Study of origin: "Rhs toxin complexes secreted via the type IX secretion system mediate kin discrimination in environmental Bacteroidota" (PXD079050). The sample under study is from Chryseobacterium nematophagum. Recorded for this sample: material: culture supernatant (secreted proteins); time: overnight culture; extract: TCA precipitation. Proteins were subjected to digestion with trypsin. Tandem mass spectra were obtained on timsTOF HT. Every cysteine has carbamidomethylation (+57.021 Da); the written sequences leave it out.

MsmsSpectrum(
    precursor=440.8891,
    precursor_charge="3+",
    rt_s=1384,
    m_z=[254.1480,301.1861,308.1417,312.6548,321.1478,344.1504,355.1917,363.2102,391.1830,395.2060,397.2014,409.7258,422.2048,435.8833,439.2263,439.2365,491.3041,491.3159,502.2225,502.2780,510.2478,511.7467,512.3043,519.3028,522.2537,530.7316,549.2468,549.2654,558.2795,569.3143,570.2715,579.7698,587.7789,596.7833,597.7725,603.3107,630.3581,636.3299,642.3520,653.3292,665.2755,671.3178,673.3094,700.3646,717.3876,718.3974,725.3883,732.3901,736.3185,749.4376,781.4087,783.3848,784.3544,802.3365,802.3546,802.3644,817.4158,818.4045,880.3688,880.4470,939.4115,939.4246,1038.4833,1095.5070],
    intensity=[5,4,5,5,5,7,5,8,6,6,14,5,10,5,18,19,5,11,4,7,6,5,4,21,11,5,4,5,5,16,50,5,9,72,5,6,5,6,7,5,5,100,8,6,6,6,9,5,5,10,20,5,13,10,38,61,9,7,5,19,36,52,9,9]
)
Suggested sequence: KPGVHMTMTYR, 0.99
Calculated mass: 1319.6478 Da | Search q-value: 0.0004 | Measured neutral mass: 1319.645 Da | Residues whose order the peaks leave open: T9-R11
Peak labels:
| m/z | ion |
|---|---|
| 671.3178 | y(5) |
| 596.7833 | y(10) 2+ |
| 570.2715 | y(4) |
| 802.3546 | y(6) |
| 939.4115 | y(7) |
| 519.3028 | b(5) |
| 439.2263 | y(3) |
| 784.3544 | y(6)-H2O |
| 422.2048 | y(3)-NH3 |
| 587.7789 | y(10)-H2O 2+ |
| 1095.5070 | y(9) |
| 1038.4833 | y(8) |
| 502.2780 | b(5)-NH3 |
| 254.1480 | int. PGV |
| 491.3041 | a(5) |